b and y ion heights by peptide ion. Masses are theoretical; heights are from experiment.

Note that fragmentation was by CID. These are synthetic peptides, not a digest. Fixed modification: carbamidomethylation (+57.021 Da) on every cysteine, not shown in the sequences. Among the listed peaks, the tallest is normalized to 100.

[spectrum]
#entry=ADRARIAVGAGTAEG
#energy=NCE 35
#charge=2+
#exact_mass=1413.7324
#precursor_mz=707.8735
ProductMz;intensity;ion
1228.676;1;y13
1210.665;1;b13
1072.575;6;y12
1038.580;1;b11
1001.537;1;y11
981.559;1;b10
910.522;1;b9
853.500;1;b8
845.436;1;y10
754.432;1;b7
732.352;1;y9
683.395;2;b6
672.355;5;y14++
670.357;40;b14++
661.315;7;y8
614.841;100;y13++
605.836;10;b13++
570.318;7;b12++
570.311;7;b5
562.247;3;y7
519.794;3;b11++
505.225;3;y6
501.272;1;y11++
491.283;3;b10++
455.764;3;b9++
434.188;1;y5
427.254;2;b8++
414.210;1;b4
377.720;1;b7++
377.167;1;y4
343.172;2;b3
276.119;1;y3
205.082;1;y2

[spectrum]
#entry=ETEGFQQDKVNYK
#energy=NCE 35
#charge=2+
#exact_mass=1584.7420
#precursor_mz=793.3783
ProductMz;intensity;ion
1439.644;18;b12
1355.659;6;y11
1276.580;27;b11
1226.616;23;y10
1169.595;13;y9
1162.537;40;b10
1063.469;9;b9
1022.527;48;y8
935.374;32;b8
894.468;41;y7
820.347;4;b7
766.409;58;y6
728.857;41;y12++
720.326;24;b12++
692.289;8;b6
678.333;61;y11++
651.382;100;y5
638.794;7;b11++
613.812;76;y10++
585.301;16;y9++
581.772;3;b10++
564.230;9;b5
523.287;41;y4
511.767;6;y8++
447.738;1;y7++
424.219;57;y3
417.162;4;b4
360.140;4;b3
310.176;27;y2
231.098;1;b2

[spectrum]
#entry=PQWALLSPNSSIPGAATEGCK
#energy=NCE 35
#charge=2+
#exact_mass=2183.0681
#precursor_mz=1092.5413
ProductMz;intensity;ion
1958.964;1;y19
1877.939;1;b19
1820.918;1;b18
1772.885;1;y18
1701.848;4;y17
1691.875;1;b17
1590.828;4;b16
1588.764;12;y16
1519.790;3;b15
1475.679;42;y15
1448.753;1;b14
1391.732;1;b13
1388.647;48;y14
1294.679;30;b12
1291.595;2;y13
1181.595;3;b11
1177.552;3;y12
1094.563;1;b10
1007.531;2;b9
1003.488;5;y10
979.986;4;y19++
893.488;1;b8
890.404;100;y9
886.946;1;y18++
851.427;1;y17++
796.435;16;b7
793.351;2;y8
738.343;1;y15++
736.329;1;y7
709.403;19;b6
665.292;8;y6
646.301;1;y13++
596.319;9;b5
594.255;4;y5
493.208;1;y4
483.235;5;b4
412.198;4;b3
364.165;1;y3
307.143;1;y2

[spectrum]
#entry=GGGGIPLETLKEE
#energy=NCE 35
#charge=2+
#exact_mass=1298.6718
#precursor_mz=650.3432
ProductMz;intensity;ion
1185.636;1;y11
1152.626;3;b12
1128.615;1;y10
1071.593;1;y9
1023.583;10;b11
958.509;100;y8
895.488;10;b10
861.456;1;y7
782.404;5;b9
748.372;5;y6
681.357;5;b8
621.832;1;y12++
619.330;9;y5
593.322;2;y11++
576.817;7;b12++
564.811;1;y10++
552.314;4;b7
536.300;2;y9++
518.282;7;y4
512.295;1;b11++
479.758;6;y8++
439.230;1;b6
431.232;1;y7++
405.198;10;y3
342.177;24;b5
277.103;3;y2
229.093;5;b4

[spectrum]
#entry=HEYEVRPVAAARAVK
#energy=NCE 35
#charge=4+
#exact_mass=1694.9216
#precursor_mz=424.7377
ProductMz;intensity;ion
911.437;1;b7
882.552;1;y9
814.384;1;b6
785.499;1;y8
779.939;1;y14++
775.415;1;b14++
725.881;1;b13++
715.417;3;y13++
686.431;2;y7
658.283;1;b5
633.886;6;y12++
615.394;3;y6
612.312;1;b11++
576.793;3;b10++
569.364;6;y11++
559.215;21;b4
544.357;5;y5
541.275;13;b9++
520.295;11;y14+++
517.279;58;b14+++
505.756;11;b8++
484.257;15;b13+++
477.281;20;y13+++
473.319;2;y4
460.577;10;b12+++
456.222;2;b7++
441.780;4;y9++
430.172;2;b3
407.696;7;b6++
393.253;2;y8++
379.912;100;y11+++
361.186;1;b9+++
346.889;1;y10+++
343.719;1;y7++
337.507;1;b8+++
317.218;1;y3
308.200;1;y6++
304.484;1;b7+++
294.855;1;y9+++
280.111;1;b4++
272.682;1;y5++
267.109;8;b2
262.505;1;y8+++
246.181;1;y2
237.163;1;y4++
182.124;1;y5+++
159.113;1;y3++
158.445;1;y4+++
147.113;3;y1

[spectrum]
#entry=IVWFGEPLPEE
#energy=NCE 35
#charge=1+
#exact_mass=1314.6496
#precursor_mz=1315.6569
ProductMz;intensity;ion
1202.573;1;y10
1168.604;29;b10
1103.504;43;y9
1039.561;2;b9
942.508;100;b8
917.425;15;y8
829.424;8;b7
770.357;12;y7
732.372;19;b6
713.335;3;y6
603.329;1;b5
584.293;48;y5
546.307;2;b4
487.240;1;y4
399.239;1;b3
374.156;6;y3

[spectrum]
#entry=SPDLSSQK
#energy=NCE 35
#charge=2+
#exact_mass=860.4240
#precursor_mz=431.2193
ProductMz;intensity;ion
774.399;3;y7
715.326;6;b7
677.346;62;y6
587.267;2;b6
562.320;25;y5
500.235;7;b5
449.235;46;y4
413.203;40;b4
387.703;100;y7++
362.203;12;y3
339.177;6;y6++
300.119;23;b3
275.171;1;y2
225.121;1;y4++
185.092;18;b2
147.113;8;y1

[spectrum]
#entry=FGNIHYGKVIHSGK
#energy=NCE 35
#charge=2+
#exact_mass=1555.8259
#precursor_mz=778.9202
ProductMz;intensity;ion
1410.728;3;b13
1409.765;1;y13
1353.706;4;b12
1352.743;1;y12
1266.674;39;b11
1238.700;5;y11
1129.615;67;b10
1125.616;82;y10
1016.531;18;b9
988.557;100;y9
917.463;20;b8
825.494;91;y8
789.368;10;b7
768.473;10;y7
732.346;74;b6
705.867;45;b13++
705.386;45;y13++
677.357;44;b12++
640.378;24;y6
633.841;36;b11++
619.854;13;y11++
569.283;53;b5
565.311;3;b10++
563.312;19;y10++
541.309;45;y5
508.769;3;b9++
494.782;3;y9++
459.235;3;b8++
432.224;7;b4
428.225;34;y4
413.251;2;y8++
395.188;3;b7++
319.140;25;b3
291.166;27;y3

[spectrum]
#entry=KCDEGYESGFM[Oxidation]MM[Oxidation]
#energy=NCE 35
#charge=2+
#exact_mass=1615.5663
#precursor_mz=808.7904
ProductMz;intensity;ion
1488.479;1;y12
1451.528;5;b12
1328.448;5;y11
1320.487;38;b11
1213.421;7;y10
1173.452;43;b10
1084.378;22;y9
1027.357;13;y8
1026.383;15;b9
969.362;50;b8
882.330;99;b7
864.294;47;y7
753.287;78;b6
735.251;100;y6
726.267;17;b12++
660.747;11;b11++
648.219;29;y5
591.198;13;y4
590.224;10;b5
587.229;8;b10++
533.202;13;b4
513.695;2;b9++
485.185;2;b8++
444.129;28;y3
404.160;7;b3
377.147;1;b6++
297.094;16;y2
289.133;1;b2

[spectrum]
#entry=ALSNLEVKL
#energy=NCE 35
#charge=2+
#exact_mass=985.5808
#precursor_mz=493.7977
ProductMz;intensity;ion
915.551;1;y8
855.493;29;b8
802.467;100;y7
727.398;40;b7
715.435;9;y6
628.330;13;b6
601.392;9;y5
499.287;7;b5
488.308;7;y4
458.279;7;y8++
428.250;72;b8++
401.737;10;y7++
386.203;5;b4
359.265;18;y3
358.221;4;y6++
301.200;1;y5++
272.160;5;b3
260.197;32;y2
185.128;25;b2

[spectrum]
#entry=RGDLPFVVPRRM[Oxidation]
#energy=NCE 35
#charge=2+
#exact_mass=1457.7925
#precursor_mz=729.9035
ProductMz;intensity;ion
1302.699;1;y11
1293.754;1;b11
1245.677;1;y10
1137.653;3;b10
1130.650;14;y9
1017.566;2;y8
981.552;1;b9
920.513;1;y7
884.499;2;b8
785.430;1;b7
773.445;1;y6
686.362;2;b6
674.377;2;y5
651.853;2;y11++
647.381;100;b11++
623.342;6;y10++
575.308;1;y4
569.330;5;b10++
565.829;4;y9++
539.294;1;b5
509.287;1;y8++
491.279;1;b9++
478.255;1;y3
442.241;2;b4
393.219;1;b7++
387.226;1;y6++
329.157;18;b3
322.154;1;y2
214.130;1;b2

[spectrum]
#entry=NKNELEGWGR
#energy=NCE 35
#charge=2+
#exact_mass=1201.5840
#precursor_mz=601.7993
ProductMz;intensity;ion
1088.548;1;y9
1028.480;2;b9
971.458;8;b8
960.453;100;y8
846.410;43;y7
785.379;2;b7
728.357;13;b6
717.368;41;y6
604.284;1;y5
544.778;32;y9++
514.743;1;b9++
486.233;8;b8++
486.231;8;b4
480.730;1;y8++
475.241;50;y4
423.709;1;y7++
418.220;5;y3
393.193;1;b7++
359.188;1;y6++
357.188;10;b3
300.161;1;b5++
243.145;13;b2
232.140;9;y2
175.119;1;y1

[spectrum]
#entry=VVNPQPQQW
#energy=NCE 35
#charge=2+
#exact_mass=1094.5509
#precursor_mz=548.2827
ProductMz;intensity;ion
996.490;1;y8
897.421;3;y7
891.468;29;b8
783.378;36;y6
763.410;10;b7
686.326;3;y5
635.351;4;b6
558.267;51;y4
538.298;100;b5
461.214;6;y3
410.240;5;b4
333.156;7;y2
313.187;21;b3
205.097;16;y1
199.144;3;b2